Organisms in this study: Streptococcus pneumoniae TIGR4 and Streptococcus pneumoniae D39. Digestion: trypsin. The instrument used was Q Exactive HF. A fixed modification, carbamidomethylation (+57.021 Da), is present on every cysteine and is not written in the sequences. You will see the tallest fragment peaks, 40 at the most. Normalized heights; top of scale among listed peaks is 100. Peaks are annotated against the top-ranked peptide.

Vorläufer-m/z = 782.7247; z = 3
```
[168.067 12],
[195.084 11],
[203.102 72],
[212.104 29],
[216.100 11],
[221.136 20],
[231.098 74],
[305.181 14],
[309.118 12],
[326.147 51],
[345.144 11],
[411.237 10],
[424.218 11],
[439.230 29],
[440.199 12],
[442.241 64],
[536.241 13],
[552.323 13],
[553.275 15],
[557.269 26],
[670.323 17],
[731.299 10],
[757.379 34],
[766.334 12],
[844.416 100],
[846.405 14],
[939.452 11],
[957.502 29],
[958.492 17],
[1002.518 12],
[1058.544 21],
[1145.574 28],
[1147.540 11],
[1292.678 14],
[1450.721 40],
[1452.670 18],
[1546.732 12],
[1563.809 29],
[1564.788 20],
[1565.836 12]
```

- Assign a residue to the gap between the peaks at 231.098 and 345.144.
  Gap: 114.046 | Match: asparagine (N) | Residue mass: 114.043

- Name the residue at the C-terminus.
  Lysine [K].

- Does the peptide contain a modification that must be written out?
  Negative.

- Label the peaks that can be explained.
  203.102 [a2], 212.104 [NP internal], 231.098 [b2], 305.181 [y3], 326.147 [NPN internal], 345.144 [b3], 439.230 [PNNI internal], 442.241 [y4], 557.269 [y5], 757.379 [y7], 766.334 [b7-17], 844.416 [y8], 957.502 [y9], 1058.544 [y10], 1145.574 [y11], 1450.721 [y14], 1563.809 [y15]

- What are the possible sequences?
  1. TENPNNILGTFSTISSIDHGTK: 99%

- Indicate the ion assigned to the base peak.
  It is y8 at m/z 844.416: the last 8 residues (SSIDHGTK), charge 1+.